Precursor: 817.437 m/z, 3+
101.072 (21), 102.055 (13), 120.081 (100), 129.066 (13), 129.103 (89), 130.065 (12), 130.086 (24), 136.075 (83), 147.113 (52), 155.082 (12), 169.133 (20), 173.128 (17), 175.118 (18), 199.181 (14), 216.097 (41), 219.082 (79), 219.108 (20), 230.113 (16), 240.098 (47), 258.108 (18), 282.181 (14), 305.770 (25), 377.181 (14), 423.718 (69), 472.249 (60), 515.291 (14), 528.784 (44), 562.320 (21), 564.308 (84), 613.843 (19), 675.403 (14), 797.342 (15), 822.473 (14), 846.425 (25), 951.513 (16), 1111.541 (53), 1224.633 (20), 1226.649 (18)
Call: HRHSITNPLAVLC[Carbamidomethyl]EFISQSIK (confidence 0.99)
Molecular formula: C108H176N32O31S | Calculated mass: 2449.2900 Da | Share of listed intensity explained: 64% | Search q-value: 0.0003 | Species: Homo sapiens | Residues whose order the peaks leave open: H1-N7, S17-I20
Ion assignments: {"101.072": "Q immonium", "102.055": "E immonium", "120.081": "F immonium", "129.103": "y1-H2O", "130.086": "y1-NH3", "147.113": "y1", "216.097": "internal TN", "282.181": "internal PLA", "423.718": "b7^2", "472.249": "b8^2", "528.784": "b9^2", "562.320": "y5", "564.308": "b10^2", "613.843": "b11^2", "675.403": "y6", "822.473": "y7", "846.425": "b7", "951.513": "y8", "1111.541": "y9", "1224.633": "y10"}

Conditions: The origin of the sample is Homo sapiens. Experimental condition: material: HDL from plasma; clinical group: hemodialysis, non-diabetic. The protein sample was treated with trypsin for digestion. The peptides were measured on Q Exactive.